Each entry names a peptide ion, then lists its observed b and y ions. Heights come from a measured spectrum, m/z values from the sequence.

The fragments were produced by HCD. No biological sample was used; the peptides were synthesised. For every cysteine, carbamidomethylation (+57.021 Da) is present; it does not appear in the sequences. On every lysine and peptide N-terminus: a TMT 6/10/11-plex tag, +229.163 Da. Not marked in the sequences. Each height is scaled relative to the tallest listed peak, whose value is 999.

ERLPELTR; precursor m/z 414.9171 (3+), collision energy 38
175.119 ... 711 = y1
258.161 ... 896 = b2(2+)
276.167 ... 165 = y2
308.177 ... 258 = y5(2+)
314.703 ... 103 = b3(2+)
359.213 ... 247 = b1
363.229 ... 51 = b4(2+)
389.251 ... 608 = y3
427.750 ... 803 = b5(2+)
442.769 ... 165 = y7(2+)
484.292 ... 155 = b6(2+)
515.314 ... 31 = b2
518.293 ... 505 = y4
534.816 ... 124 = b7(2+)
615.346 ... 999 = y5
728.430 ... 155 = y6
854.493 ... 51 = b5

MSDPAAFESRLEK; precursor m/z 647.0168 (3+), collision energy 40
361.211 ... 130 = b1
376.276 ... 220 = y1
387.755 ... 20 = y4(2+)
431.271 ... 310 = y5(2+)
448.243 ... 100 = b2
495.793 ... 20 = y6(2+)
505.318 ... 170 = y2
563.270 ... 999 = b3
569.327 ... 20 = y7(2+)
604.845 ... 30 = y8(2+)
618.402 ... 200 = y3
640.364 ... 30 = y9(2+)
660.322 ... 50 = b4
661.324 ... 40 = b10(2+)
688.890 ... 999 = y10(2+)
731.360 ... 190 = b5
746.404 ... 20 = y11(2+)
782.387 ... 20 = b12(2+)
789.920 ... 40 = y12(2+)
802.397 ... 230 = b6
861.536 ... 30 = y5
949.465 ... 60 = b7
990.578 ... 10 = y6
1078.508 ... 40 = b8
1137.646 ... 30 = y7
1208.684 ... 30 = y8
1279.721 ... 20 = y9
1376.774 ... 50 = y10

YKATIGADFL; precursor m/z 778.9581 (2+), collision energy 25
279.170 ... 40 = y2
393.234 ... 20 = b1
518.334 ... 140 = b5(2+)
546.845 ... 70 = b6(2+)
582.363 ... 130 = b7(2+)
635.340 ... 10 = y6
639.877 ... 999 = b8(2+)
713.411 ... 440 = b9(2+)
750.491 ... 10 = b2
821.529 ... 20 = b3
922.576 ... 20 = b4
1035.660 ... 20 = b5
1092.682 ... 10 = b6
1163.719 ... 10 = b7
1164.683 ... 20 = y9
1278.746 ... 20 = b8

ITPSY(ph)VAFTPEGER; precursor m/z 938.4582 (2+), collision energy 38
175.119 ... 370 = y1
304.162 ... 30 = y2
343.254 ... 999 = b1
361.183 ... 490 = y3
444.302 ... 709 = b2
490.226 ... 20 = y4
587.278 ... 430 = y5
628.387 ... 60 = b4
688.326 ... 150 = y6
835.394 ... 90 = y7
871.416 ... 80 = b5
906.432 ... 110 = y8
970.485 ... 80 = b6
1005.500 ... 70 = y9
1041.522 ... 90 = b7
1188.590 ... 50 = b8
1248.530 ... 20 = y10
1432.614 ... 150 = y12
1533.662 ... 60 = y13
1701.797 ... 20 = b13

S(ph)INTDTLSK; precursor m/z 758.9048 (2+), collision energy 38
376.276 ... 839 = y1
397.169 ... 569 = b1
463.308 ... 999 = y2
510.253 ... 10 = b2
576.392 ... 320 = y3
624.296 ... 70 = b3
677.440 ... 839 = y4
792.466 ... 220 = y5
840.370 ... 60 = b5
893.514 ... 180 = y6
1007.557 ... 230 = y7
1120.641 ... 120 = y8

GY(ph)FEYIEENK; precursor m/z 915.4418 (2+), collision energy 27
287.192 ... 210 = b1
376.276 ... 849 = y1
490.319 ... 999 = y2
530.221 ... 300 = b2
619.361 ... 769 = y3
677.290 ... 240 = b3
748.404 ... 689 = y4
806.332 ... 669 = b4
861.488 ... 420 = y5
969.396 ... 509 = b5
1024.551 ... 430 = y6
1082.480 ... 519 = b6
1153.594 ... 140 = y7
1211.522 ... 340 = b7
1300.662 ... 150 = y8
1340.565 ... 260 = b8
1454.608 ... 140 = b9

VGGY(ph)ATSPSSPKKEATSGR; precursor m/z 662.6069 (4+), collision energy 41
175.119 ... 330 = y1
232.140 ... 60 = y2
319.172 ... 120 = y3
329.239 ... 480 = b1
386.260 ... 170 = b2
420.220 ... 80 = y4
443.282 ... 519 = b3
477.961 ... 210 = y9(3+)
489.283 ... 90 = y7(2+)
491.257 ... 300 = y5
506.972 ... 130 = y10(3+)
535.982 ... 70 = y11(3+)
568.333 ... 929 = y12(3+)
597.344 ... 230 = y13(3+)
620.300 ... 100 = y6
631.026 ... 70 = y14(3+)
686.311 ... 669 = b4
716.438 ... 410 = y9(2+)
757.348 ... 390 = b5
759.954 ... 230 = y10(2+)
773.730 ... 100 = y18(3+)
803.470 ... 210 = y11(2+)
825.103 ... 180 = b18(3+)
851.996 ... 999 = y12(2+)
858.396 ... 140 = b6
895.512 ... 230 = y13(2+)
945.428 ... 80 = b7
946.036 ... 130 = y14(2+)
981.555 ... 80 = y15(2+)
1160.091 ... 60 = y18(2+)

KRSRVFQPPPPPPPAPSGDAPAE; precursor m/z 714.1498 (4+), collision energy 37
148.060 ... 80 = y1
219.098 ... 130 = y2
316.150 ... 509 = y3
387.187 ... 30 = y4
454.291 ... 20 = b7(3+)
486.642 ... 50 = b8(3+)
518.993 ... 460 = b9(3+)
551.344 ... 999 = b10(3+)
583.694 ... 719 = b11(3+)
616.045 ... 220 = b12(3+)
648.396 ... 50 = b13(3+)
680.747 ... 10 = b14(3+)
680.932 ... 40 = b7(2+)
704.426 ... 160 = b15(3+)
729.459 ... 20 = b8(2+)
743.321 ... 10 = y8
777.985 ... 40 = b9(2+)
823.137 ... 100 = b19(3+)
826.512 ... 70 = b10(2+)
846.816 ... 30 = b20(3+)
875.038 ... 120 = b11(2+)
923.564 ... 110 = b12(2+)
972.091 ... 20 = b13(2+)
1020.617 ... 20 = b14(2+)
1056.136 ... 260 = b15(2+)
1234.202 ... 20 = b19(2+)

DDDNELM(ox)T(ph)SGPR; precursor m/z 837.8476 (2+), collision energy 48
175.119 ... 370 = y1
272.172 ... 210 = y2
329.193 ... 240 = y3
345.197 ... 400 = b1
416.225 ... 569 = y4
460.224 ... 529 = b2
575.251 ... 999 = b3
689.294 ... 669 = b4
818.337 ... 789 = b5
931.421 ... 130 = b6

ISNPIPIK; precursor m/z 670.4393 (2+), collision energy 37
343.254 ... 270 = b1
376.276 ... 240 = y1
430.286 ... 170 = b2
489.360 ... 30 = y2
544.329 ... 430 = b3
586.413 ... 999 = y3
641.382 ... 140 = b4
699.497 ... 30 = y4
754.466 ... 350 = b5
796.549 ... 220 = y5
910.592 ... 40 = y6
964.603 ... 40 = b7
997.624 ... 130 = y7

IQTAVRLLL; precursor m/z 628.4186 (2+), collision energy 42
132.102 ... 50 = y1
245.186 ... 180 = y2
343.254 ... 579 = b1
358.270 ... 10 = y3
449.787 ... 899 = b6(2+)
471.313 ... 390 = b2
506.329 ... 150 = b7(2+)
514.371 ... 100 = y4
562.871 ... 140 = b8(2+)
613.440 ... 70 = y5
643.398 ... 999 = b4
684.477 ... 140 = y6
742.466 ... 320 = b5
785.524 ... 210 = y7
913.583 ... 490 = y8

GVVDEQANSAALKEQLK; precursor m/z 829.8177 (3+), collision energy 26
376.276 ... 500 = y1
600.355 ... 500 = b4
746.461 ... 250 = y4
871.496 ... 500 = b13(2+)
936.017 ... 500 = b14(2+)
944.549 ... 999 = y13(2+)
1000.047 ... 250 = b15(2+)
1002.062 ... 250 = y14(2+)
1051.597 ... 250 = y15(2+)
1056.589 ... 500 = b16(2+)